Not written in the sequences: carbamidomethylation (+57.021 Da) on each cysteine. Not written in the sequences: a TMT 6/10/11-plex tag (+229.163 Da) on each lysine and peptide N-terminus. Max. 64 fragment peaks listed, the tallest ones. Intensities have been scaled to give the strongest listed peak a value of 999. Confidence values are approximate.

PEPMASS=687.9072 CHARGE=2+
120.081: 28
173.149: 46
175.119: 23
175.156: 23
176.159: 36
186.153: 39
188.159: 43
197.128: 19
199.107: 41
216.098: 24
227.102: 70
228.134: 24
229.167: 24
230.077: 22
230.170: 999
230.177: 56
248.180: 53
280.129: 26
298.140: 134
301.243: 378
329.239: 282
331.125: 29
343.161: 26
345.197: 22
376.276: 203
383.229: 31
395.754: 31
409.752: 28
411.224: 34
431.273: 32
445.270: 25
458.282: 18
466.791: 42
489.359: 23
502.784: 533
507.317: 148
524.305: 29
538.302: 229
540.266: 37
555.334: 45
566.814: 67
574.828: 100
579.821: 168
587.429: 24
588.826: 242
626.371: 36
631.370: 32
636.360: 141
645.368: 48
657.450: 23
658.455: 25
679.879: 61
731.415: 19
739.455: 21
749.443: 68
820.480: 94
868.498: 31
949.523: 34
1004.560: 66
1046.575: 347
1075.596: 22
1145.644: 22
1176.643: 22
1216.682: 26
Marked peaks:
  376.276 y(1) +K
  507.317 y(2) +M
  636.360 y(3) +E
  749.443 y(4) +L
  820.480 y(5) +A
  949.523 y(6) +E
  1046.575 y(7) +P
  329.239 b(1) +V
  555.334 b(3) +PE
  626.371 b(4) +A
  739.455 b(5) +L
  868.498 b(6) +E
  301.243 a(1)
  280.129 internal-PEA-H2O
  298.140 internal-PEA
  411.224 internal-PEAL
  540.266 internal-PEALE
  230.170 cleaved tag
Plausible peptides: {"VPEALEMK": "confident"}
Modified residues: only the fixed ones | Molecular formula: C56[13C]8H109N11[15N]2O17S | Calculated mass: 1373.7994 Da | Mass error: +0.3 ppm | Explained intensity: 54% | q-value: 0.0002 | Organism: Rattus norvegicus

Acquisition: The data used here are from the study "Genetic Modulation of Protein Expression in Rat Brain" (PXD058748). Species sampled: Rattus norvegicus. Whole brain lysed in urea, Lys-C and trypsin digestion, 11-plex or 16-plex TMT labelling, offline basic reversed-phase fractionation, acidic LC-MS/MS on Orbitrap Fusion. Conditions of this sample: material: whole brain. Peptides were generated by digestion with trypsin. Note that the data were acquired on Orbitrap Fusion with HCD fragmentation.